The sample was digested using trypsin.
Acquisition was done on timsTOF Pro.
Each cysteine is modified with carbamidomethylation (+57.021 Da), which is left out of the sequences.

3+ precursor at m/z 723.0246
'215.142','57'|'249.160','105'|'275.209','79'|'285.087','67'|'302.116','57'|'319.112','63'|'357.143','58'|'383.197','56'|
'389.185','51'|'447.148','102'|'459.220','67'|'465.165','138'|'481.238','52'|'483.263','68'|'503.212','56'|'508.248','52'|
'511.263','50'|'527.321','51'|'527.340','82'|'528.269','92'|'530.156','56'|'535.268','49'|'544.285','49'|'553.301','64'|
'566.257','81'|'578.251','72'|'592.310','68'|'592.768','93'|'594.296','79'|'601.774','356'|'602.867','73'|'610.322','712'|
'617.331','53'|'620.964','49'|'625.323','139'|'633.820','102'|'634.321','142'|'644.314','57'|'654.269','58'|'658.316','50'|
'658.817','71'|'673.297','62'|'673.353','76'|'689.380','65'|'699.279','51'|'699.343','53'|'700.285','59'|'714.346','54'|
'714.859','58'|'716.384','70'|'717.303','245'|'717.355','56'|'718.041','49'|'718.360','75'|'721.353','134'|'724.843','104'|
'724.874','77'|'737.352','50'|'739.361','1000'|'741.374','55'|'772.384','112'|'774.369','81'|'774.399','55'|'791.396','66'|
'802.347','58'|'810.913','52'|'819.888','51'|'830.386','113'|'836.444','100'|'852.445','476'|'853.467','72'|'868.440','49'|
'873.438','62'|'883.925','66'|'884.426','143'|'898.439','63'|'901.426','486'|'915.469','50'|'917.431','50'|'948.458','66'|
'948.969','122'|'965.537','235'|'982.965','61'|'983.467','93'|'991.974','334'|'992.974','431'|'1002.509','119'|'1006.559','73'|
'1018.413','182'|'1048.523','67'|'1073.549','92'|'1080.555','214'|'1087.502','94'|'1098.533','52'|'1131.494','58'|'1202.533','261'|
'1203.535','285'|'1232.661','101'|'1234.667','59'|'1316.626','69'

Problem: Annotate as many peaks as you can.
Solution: y2 at 275.209, internal WD at 302.116, b4-H2O at 383.197, internal SEKN at 459.220, internal EGYD at 465.165, y8²⁺ at 483.263, y4 at 553.301, y5-H2O at 592.310, b10-H2O²⁺ at 592.768, b10²⁺ at 601.774, y5 at 610.322, b6-H2O at 625.323, y10²⁺ at 633.820, y10²⁺+i at 634.321, b11²⁺ at 658.316, b11²⁺+i at 658.817, y17³⁺ at 699.343, b12²⁺ at 714.859, p-NH3³⁺ at 717.355, y6-H2O at 721.353, y6 at 739.361, b7 at 772.384, y13²⁺ at 819.888, y7 at 852.445, a8 at 873.438, y14²⁺ at 883.925, b8 at 901.426, y15²⁺ at 948.458, y8 at 965.537, y16-H2O²⁺ at 982.965, y16-NH3²⁺ at 983.467, y16²⁺ at 991.974, y17²⁺ at 1048.523, y9 at 1080.555, b9 at 1087.502, b10 at 1202.533, b10+i at 1203.535

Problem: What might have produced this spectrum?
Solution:
- ALSEKNEEWDLIEGYDKK (99%)